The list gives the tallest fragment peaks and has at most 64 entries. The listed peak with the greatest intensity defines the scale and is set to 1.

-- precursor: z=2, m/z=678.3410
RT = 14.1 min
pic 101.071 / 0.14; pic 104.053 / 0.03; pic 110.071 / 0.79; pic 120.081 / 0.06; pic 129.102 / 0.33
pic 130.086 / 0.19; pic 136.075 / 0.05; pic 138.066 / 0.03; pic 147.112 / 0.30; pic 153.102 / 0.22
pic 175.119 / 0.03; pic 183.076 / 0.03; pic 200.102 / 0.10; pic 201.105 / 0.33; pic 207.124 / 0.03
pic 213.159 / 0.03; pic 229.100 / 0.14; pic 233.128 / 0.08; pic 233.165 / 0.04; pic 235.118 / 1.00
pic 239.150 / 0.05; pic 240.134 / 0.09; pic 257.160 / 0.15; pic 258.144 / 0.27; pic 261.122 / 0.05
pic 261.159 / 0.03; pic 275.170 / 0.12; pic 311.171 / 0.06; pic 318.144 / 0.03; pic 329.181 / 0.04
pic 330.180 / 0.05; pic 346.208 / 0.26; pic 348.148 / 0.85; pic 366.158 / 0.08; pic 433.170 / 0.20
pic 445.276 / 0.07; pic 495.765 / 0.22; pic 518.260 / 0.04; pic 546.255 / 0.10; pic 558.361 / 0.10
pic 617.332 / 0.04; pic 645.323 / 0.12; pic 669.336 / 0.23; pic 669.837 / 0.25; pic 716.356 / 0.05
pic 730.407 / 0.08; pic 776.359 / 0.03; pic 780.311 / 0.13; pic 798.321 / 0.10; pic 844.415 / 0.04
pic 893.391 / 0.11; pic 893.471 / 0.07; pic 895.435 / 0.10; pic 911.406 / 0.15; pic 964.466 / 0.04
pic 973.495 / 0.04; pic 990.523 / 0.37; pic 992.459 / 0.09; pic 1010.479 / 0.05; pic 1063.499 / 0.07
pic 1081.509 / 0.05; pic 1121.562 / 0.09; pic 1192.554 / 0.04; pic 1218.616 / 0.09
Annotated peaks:
147.112 → y1
275.170 → y2
346.208 → y3
445.276 → y4
558.361 → y5
730.407 → y7
893.471 → y8
990.523 → y9
495.765 → y9²⁺
1121.562 → y10
1218.616 → y11
235.118 → b2
366.158 → b3
798.321 → b7
911.406 → b8
1010.479 → b9
1081.509 → b10
129.102 → y1-H2O
130.086 → y1-NH3
257.160 → y2-H2O
258.144 → y2-NH3
329.181 → y3-NH3
973.495 → y9-NH3
348.148 → b3-H2O
780.311 → b7-H2O
893.391 → b8-H2O
992.459 → b9-H2O
1063.499 → b10-H2O
207.124 → a2
669.336 → precursor-H2O²⁺
200.102 → int. AQ
201.105 → int. PM-CO
213.159 → int. LV
229.100 → int. PM
233.128 → int. PY-CO
261.122 → int. PY
318.144 → int. PYG
433.170 → int. PYGD
546.255 → int. PYGDL
645.323 → int. PYGDLV
101.071 → immonium Q
104.053 → immonium M
110.071 → immonium H
136.075 → immonium Y
669.837 → precursor-H2O²⁺ iso1
Ranking:
  HPMPYGDLVAQK, 0.99
Mods: none
Precursor mass error: -2.1 ppm
Share of listed intensity explained: 88%
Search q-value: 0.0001
Measured neutral mass: 1354.667 Da

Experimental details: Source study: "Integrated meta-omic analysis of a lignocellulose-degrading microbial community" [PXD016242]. Sample conditions: organism: SEM1b microbial consortium (Ruminiclostridium thermocellum, Coprothermobacter proteolyticus, Methanothermobacter thermautotrophicus and others); material: cells from culture; medium: spruce cellulose medium; time: 18 h. Proteins were cut into peptides with trypsin. MS/MS on Q Exactive, fragmentation by HCD.